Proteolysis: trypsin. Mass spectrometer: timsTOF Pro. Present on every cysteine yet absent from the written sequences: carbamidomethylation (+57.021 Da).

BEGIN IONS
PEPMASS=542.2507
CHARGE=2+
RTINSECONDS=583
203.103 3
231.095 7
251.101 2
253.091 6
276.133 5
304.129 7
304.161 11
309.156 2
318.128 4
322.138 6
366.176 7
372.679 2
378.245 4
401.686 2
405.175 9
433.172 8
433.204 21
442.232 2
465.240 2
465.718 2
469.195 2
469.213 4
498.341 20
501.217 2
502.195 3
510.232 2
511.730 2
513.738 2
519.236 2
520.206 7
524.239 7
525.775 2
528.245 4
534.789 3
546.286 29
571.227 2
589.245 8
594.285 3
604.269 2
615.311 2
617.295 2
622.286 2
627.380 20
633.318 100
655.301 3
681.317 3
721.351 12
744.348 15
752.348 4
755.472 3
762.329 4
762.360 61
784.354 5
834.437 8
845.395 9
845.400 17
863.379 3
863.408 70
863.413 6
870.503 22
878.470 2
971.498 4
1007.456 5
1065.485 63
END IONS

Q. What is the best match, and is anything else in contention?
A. GYTESLEER (confidence 0.99)

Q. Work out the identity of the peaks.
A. internal-TE-CO (203.103), internal-TE (231.095), b3-H2O (304.129), y2 (304.161), internal-TES (318.128), b3 (322.138), y6-H2O^2 (372.679), b4-H2O (433.172), y3 (433.204), y8^2 (513.738), b5-H2O (520.206), y4 (546.286), y5-H2O (615.311), y5 (633.318), y6-H2O (744.348), b7-H2O (762.329), y6 (762.360), y7-H2O (845.400), y7 (863.413)

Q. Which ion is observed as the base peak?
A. m/z 633.318, ion y5, the last 5 residues (SLEER), charge 1+.

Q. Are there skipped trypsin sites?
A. Missed cleavages: none.

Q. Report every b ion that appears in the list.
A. b3.